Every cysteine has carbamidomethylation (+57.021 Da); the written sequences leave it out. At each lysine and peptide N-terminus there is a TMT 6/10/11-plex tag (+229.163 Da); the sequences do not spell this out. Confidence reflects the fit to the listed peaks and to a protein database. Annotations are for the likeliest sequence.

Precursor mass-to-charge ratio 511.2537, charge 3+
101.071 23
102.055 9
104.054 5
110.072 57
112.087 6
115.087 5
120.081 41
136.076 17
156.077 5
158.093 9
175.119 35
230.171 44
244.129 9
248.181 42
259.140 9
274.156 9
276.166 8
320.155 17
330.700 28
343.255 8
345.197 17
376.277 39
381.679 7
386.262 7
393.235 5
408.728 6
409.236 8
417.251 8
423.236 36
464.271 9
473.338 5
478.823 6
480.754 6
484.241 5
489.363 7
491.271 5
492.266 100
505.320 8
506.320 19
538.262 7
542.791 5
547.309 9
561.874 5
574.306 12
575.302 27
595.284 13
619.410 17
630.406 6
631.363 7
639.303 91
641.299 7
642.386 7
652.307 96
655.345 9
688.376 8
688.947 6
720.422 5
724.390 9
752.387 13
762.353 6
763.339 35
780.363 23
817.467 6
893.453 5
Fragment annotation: 175.119 is y1+ +R, 276.166 is y2+ +T, 423.236 is y3+ +F, 538.262 is y4+ +D, 595.284 is y5+ +G, 652.307 is y6+ +G, 780.363 is y7+ +Q, 893.453 is y8+ +I, 345.197 is b1+ +D, 492.266 is b2+ +F, 639.303 is b3+ +M(ox), 752.387 is b4+ +I, 158.093 is y1-NH3+, 259.140 is y2-NH3+, 762.353 is y7-H2O+, 763.339 is y7-NH3+, 381.679 is y7-H2O++, 575.302 is b3-CH4SO+, 464.271 is a2+, 724.390 is a4+, 101.071 is imm. Q, 104.054 is imm. M, 112.087 is imm. R-NH3, 120.081 is imm. F, 230.171 is cleaved tag
Sequences that fit:
1. DFM(ox)IQGGDFTR (99%)
Chemical formula: C64[13C]4H103N16[15N]O21S; From protein: Peptidyl-prolyl cis-trans isomerase B (Ppib, P24368)

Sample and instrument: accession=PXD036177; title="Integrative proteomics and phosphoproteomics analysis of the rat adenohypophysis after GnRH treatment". The sample originates from Rattus norvegicus. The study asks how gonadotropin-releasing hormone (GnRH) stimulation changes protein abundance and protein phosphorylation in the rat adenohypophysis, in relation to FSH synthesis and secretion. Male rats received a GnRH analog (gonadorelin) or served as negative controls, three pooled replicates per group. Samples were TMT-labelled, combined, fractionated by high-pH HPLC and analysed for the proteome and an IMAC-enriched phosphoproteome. Conditions of this sample: material: adenohypophysis; multiplexed conditions: negative control and GnRH (gonadorelin) treated. Proteins were proteolysed with trypsin. Fragmentation: HCD; instrument: Q Exactive HF.